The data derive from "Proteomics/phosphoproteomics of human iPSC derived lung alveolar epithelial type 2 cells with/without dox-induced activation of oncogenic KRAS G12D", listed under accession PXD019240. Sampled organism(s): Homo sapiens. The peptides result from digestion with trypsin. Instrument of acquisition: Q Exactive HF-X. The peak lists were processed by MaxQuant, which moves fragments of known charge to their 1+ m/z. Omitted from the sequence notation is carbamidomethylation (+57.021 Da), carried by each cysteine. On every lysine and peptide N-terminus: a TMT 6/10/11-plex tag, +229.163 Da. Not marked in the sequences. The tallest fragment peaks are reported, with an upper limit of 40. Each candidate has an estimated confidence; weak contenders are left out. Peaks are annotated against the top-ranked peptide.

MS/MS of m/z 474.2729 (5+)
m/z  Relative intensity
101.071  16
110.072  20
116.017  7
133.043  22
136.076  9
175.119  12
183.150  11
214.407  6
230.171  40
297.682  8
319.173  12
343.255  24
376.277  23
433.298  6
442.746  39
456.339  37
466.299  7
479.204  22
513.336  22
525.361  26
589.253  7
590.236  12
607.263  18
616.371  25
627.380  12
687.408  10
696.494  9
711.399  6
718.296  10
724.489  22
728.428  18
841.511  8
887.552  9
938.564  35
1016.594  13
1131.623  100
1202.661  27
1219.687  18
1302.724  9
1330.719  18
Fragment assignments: 376.28 y1 +K; 513.34 y2 +H; 627.38 y3 +N; 728.43 y4 +T; 841.51 y5 +L; 938.56 y6 +P; 724.49 b2 +KH; 887.55 b3 +Y; 1016.59 b4 +E; 1131.62 b5 +D; 1202.66 b6 +A; 1330.72 b7 +Q; 711.40 y4-NH3; 696.49 a2; 1302.72 a7; 101.07 Q immonium; 110.07 H immonium; 136.08 Y immonium; 230.17 intact tag
Interpretation: KHYEDAQVPLTNHK
Confidence: secure, 99%
Other candidates: none
Precursor mass error: -1.4 ppm
Matched intensity: 55%
Backbone bonds with an ion: 12 of 13
Source protein: Ubiquitin carboxyl-terminal hydrolase 3 (USP3, Q9Y6I4)
Taxon: Homo sapiens
Observed mass: 2366.328 Da
Order taken from the database: K1-H2